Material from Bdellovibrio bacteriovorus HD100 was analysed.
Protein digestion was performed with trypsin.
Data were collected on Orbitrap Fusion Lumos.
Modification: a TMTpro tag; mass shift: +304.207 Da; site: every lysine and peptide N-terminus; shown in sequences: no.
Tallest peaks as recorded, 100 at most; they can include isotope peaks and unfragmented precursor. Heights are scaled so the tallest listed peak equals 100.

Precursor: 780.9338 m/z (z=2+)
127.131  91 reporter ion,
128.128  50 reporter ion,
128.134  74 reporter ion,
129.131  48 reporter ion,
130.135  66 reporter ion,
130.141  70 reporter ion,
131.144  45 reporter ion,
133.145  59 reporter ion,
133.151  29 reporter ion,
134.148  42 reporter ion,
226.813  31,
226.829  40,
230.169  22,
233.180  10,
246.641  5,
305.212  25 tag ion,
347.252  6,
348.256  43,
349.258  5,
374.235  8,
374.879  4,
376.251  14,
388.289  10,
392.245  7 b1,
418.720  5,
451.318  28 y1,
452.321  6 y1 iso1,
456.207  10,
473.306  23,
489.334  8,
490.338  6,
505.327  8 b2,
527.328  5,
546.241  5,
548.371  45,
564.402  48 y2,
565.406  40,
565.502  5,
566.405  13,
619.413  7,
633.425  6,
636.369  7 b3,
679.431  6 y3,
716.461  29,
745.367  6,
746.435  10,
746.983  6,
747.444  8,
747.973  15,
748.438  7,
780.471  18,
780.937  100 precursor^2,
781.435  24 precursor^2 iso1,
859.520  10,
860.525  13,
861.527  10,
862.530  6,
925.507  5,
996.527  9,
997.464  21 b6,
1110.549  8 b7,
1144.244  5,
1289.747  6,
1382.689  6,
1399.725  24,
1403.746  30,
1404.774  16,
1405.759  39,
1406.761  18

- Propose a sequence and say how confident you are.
  1. SLMMDDIK	very high

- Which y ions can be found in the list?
  y1, y2 and y3.